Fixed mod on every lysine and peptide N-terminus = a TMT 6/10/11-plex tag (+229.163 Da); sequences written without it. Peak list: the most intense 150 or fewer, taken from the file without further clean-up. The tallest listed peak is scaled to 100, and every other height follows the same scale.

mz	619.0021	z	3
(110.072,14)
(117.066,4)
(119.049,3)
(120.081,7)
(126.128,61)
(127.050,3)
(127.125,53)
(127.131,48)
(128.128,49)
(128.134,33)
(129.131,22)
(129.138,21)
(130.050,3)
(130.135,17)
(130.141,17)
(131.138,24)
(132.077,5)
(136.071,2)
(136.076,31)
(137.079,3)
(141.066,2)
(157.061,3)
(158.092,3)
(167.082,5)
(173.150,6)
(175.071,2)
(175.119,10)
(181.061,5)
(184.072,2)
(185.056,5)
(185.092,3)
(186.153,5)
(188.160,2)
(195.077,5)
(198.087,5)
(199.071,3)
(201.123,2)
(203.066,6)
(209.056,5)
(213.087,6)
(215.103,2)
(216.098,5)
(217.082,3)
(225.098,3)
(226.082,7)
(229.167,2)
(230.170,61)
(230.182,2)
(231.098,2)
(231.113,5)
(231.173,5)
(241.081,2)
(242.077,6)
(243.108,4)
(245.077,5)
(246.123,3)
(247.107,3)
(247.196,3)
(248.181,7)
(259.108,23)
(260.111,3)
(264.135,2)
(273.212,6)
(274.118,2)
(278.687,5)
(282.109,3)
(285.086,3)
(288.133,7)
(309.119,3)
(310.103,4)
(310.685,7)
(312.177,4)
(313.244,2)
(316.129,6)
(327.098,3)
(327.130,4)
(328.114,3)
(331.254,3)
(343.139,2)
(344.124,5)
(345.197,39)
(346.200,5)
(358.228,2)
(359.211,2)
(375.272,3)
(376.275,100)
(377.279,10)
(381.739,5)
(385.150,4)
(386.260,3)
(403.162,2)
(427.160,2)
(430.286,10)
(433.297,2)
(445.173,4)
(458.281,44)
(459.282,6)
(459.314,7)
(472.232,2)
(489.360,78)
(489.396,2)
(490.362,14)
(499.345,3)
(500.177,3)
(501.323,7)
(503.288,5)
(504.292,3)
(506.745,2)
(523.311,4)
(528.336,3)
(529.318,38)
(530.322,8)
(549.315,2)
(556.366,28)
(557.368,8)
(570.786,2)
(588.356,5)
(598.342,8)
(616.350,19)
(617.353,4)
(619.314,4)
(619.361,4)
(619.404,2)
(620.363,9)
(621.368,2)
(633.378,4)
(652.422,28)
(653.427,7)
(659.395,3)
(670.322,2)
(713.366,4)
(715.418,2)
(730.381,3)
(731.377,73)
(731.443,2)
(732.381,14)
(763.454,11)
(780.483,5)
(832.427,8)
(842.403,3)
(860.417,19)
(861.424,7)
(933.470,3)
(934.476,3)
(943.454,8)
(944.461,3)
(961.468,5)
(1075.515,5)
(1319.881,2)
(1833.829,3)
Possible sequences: {"DLASDETNQYLK": "very strong"}
Modifications: only the fixed ones
Molecular formula: C75[13C]8H133N17[15N]2O28
Theoretical neutral mass: 1853.9777 Da
Share of listed intensity explained: 73%
Backbone bonds with an ion: 11 of 11
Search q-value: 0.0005
Species: Pisum sativum
Precursor neutral mass: 1853.984 Da
Residues the ladder does not order: none
Peak annotations:
126.128: reporter ion
127.125: reporter ion
127.131: reporter ion
128.128: reporter ion
128.134: reporter ion
129.131: reporter ion
129.138: reporter ion
130.135: reporter ion
130.141: reporter ion
131.138: reporter ion
136.076: imm(Y)
137.079: imm(Y) isotope
175.071: SD-CO internal
185.056: SD-H2O internal
198.087: TN-H2O internal
203.066: SD internal
213.087: ET-H2O internal
216.098: TN internal
217.082: DE-CO internal
230.170: whole tag
231.098: ET internal
243.108: NQ internal
245.077: DE internal
345.197: b1
346.200: b1 isotope
376.275: y1
377.279: y1 isotope
430.286: a2
458.281: b2
459.282: b2 isotope
489.360: y2
490.362: y2 isotope
501.323: a3
529.318: b3
530.322: b3 isotope
588.356: a4
598.342: b4-H2O
616.350: b4
617.353: b4 isotope
652.422: y3
653.427: y3 isotope
713.366: b5-H2O
731.377: b5
732.381: b5 isotope
763.454: y4-NH3
780.483: y4
832.427: a6
842.403: b6-H2O
860.417: b6
861.424: b6 isotope
933.470: a7
934.476: a7 isotope
943.454: b7-H2O
944.461: b7-H2O isotope
961.468: b7
1075.515: b8

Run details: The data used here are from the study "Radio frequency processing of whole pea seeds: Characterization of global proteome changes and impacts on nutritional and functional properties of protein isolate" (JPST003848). This sample is of Lathyrus oleraceus subsp. oleraceus origin. Recorded for this sample: material: seed protein isolate. The peptides come from proteins digested with trypsin. Mass spectrometer: Q Exactive. Fragmentation method: HCD.